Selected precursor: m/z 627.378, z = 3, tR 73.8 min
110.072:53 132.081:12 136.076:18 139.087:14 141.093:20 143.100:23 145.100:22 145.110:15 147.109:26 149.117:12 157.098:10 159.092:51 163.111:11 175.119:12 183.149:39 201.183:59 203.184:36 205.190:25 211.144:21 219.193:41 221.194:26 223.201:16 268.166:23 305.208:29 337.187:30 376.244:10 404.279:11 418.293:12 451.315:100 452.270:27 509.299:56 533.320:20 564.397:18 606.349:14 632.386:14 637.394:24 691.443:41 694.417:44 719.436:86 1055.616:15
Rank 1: [iTRAQ8plex]-FGPIPLGSLGWK[iTRAQ8plex]
Probability: 0.99
Explained intensity: 40%
Bond coverage: 6 of 11
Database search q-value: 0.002
Species: Homo sapiens
Identified fragments: 159.092 (W immonium), 268.166 (GPI internal), 451.315 (y1), 509.299 (b2), 606.349 (b3), 637.394 (y2), 691.443 (a4), 694.417 (y3), 719.436 (b4), 1055.616 (b8-H2O)

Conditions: Sample from Homo sapiens. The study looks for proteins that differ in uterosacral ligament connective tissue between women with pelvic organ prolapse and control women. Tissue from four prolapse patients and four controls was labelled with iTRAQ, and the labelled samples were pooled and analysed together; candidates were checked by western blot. Sample details: material: uterosacral ligament connective tissue. Protein cleavage by trypsin. For these measurements the instrument was Q Exactive.